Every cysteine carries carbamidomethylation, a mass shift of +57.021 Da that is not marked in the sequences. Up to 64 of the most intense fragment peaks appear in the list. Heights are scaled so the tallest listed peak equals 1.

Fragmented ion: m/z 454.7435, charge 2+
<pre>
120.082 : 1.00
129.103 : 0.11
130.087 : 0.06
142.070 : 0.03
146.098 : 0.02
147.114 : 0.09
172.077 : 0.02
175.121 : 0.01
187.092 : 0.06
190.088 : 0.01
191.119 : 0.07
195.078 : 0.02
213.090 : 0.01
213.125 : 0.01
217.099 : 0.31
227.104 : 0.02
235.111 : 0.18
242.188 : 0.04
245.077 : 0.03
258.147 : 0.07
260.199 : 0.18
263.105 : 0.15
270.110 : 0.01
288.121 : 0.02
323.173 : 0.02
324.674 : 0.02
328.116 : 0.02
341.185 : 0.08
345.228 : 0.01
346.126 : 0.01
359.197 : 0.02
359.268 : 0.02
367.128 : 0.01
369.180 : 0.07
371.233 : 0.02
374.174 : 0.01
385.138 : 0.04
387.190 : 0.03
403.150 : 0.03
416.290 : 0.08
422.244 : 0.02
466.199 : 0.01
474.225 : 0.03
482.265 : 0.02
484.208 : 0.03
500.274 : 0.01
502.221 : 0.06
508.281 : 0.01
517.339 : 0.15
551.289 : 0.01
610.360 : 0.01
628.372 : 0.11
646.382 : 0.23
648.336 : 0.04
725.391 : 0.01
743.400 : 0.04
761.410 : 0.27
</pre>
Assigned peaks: y1 147.11 | y2 260.20 | y3 359.27 | y4 416.29 | y5 517.34 | y6 646.38 | y7 761.41 | b2 263.11 | y1-H2O 129.10 | y1-NH3 130.09 | y2-H2O 242.19 | y6-H2O 628.37 | y7-H2O 743.40 | a2 235.11 | DE internal 245.08 | TGV internal 258.15 | ETG-H2O internal 270.11 | ETG internal 288.12 | DET-H2O internal 328.12 | DET internal 346.13 | TGVL internal 371.23 | ETGV internal 387.19 | DETG internal 403.15 | immonium F 120.08
Peptide matches:
* FDETGVLK (very high, 99%)
Monoisotopic mass: 907.4651 Da; Share of listed intensity explained: 72%; Backbone bonds with an ion: 7 of 7; Source protein: Cytosolic 5'-nucleotidase 3A (NT5C3A, Q9H0P0); Residues: 233-240; Order taken from the database: none

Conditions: The specimen is from Homo sapiens. Acquired with HCD fragmentation.